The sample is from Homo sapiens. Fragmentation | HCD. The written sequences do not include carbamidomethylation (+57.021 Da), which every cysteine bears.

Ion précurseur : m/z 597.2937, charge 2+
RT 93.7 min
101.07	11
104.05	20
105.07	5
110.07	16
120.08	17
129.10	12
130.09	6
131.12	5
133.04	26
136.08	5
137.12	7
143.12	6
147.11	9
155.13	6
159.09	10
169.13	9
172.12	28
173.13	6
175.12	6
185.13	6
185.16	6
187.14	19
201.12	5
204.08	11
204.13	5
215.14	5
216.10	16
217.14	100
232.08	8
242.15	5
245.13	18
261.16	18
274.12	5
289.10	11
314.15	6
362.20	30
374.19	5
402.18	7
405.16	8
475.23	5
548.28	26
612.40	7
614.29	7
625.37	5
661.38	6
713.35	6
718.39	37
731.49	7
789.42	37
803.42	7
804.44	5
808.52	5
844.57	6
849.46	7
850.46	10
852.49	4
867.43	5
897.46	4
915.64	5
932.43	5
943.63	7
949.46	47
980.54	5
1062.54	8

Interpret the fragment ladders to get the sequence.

For precursor m/z 597.2937 and charge 2+: neutral mass 1192.573 Da.

y-ion series, C-terminus onward, starting at 19.018 (water plus a proton):
y1 147.11: +128.09 = K
y2 204.13: +57.02 = G
y3 261.16: +57.03 = G
y4 362.20: +101.04 = T
y5 548.28: +186.08 = W
y7 718.39: +170.11 = a gap (could be A + V, or G + L/I, in either order)
y8 789.42: +71.03 = A
y9 949.46: +160.04 = C(+57.02)
y10 1062.54: +113.08 = L/I
Mass difference, last y ion to MH+: 131.04 = M

b-ion ladder, read starting at the N-terminus, from a single proton (1.007):
b2 245.13: +244.12 = a gap (could be F + P, or L/I + M, in either order)
b3 405.16: +160.03 = C(+57.02)

The steps fix MLCA[170.11 Da]WTGGK, where a mass stands for residues that they leave open. Read L as L or I.

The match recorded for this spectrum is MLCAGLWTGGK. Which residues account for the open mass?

GL weighs 170.106, for the gap of 170.11.
The peptide's calculated mass is 1192.573 Da.

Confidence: 0.99
Explained peaks: 147.11 y1; 204.13 y2; 261.16 y3; 362.20 y4; 548.28 y5; 718.39 y7; 789.42 y8; 949.46 y9; 475.23 y9^2; 1062.54 y10; 245.13 b2; 405.16 b3; 129.10 y1-H2O; 130.09 y1-NH3; 932.43 y9-NH3; 217.14 a2; 204.08 internal CA-CO; 216.10 internal TGG; 232.08 internal CA; 242.15 internal AGL; 274.12 internal LC; 289.10 internal CAG; 402.18 internal WTGG; 104.05 immonium M; 133.04 immonium C(cam); 159.09 immonium W